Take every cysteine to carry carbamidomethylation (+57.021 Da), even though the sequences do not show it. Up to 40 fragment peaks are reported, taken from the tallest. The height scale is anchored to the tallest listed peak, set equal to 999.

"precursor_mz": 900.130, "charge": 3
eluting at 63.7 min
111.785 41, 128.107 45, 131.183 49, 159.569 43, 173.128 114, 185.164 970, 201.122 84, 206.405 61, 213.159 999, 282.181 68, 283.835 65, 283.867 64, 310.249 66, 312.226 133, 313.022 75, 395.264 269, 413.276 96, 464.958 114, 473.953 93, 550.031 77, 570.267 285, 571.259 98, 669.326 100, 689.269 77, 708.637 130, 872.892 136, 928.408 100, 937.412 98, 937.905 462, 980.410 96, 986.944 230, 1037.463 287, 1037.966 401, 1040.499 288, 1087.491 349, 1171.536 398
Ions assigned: 570.267 y5, 669.326 y6 +V, 1040.499 y9 +EEL, 1171.536 y10 +M, 872.892 y15^2+, 937.412 y16^2+ +E, 986.944 y17^2+ +V, 1037.463 y18^2+ +T, 413.276 b8^2+, 928.408 y16-H2O^2+, 312.226 int(VLV), 1037.966 y18^2+ iso1
Sequence: GKKVLVTVEEDDTIMEELVDNHGK
Match confidence: fairly high
Molecular formula: C115H192N30O42S
Bonds covered: 8 of 23
Source protein: N-acetylneuraminate-9-phosphate synthase (NANS, Q9NR45)
Position in protein: 332-355
Organism: Homo sapiens
Neutral mass: 2697.368 Da
Order not shown by the fragments: G1-V6, E10-I14, E16-L18, D20-K24

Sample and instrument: The sample material stems from Homo sapiens. The experiment used HCD for fragmentation.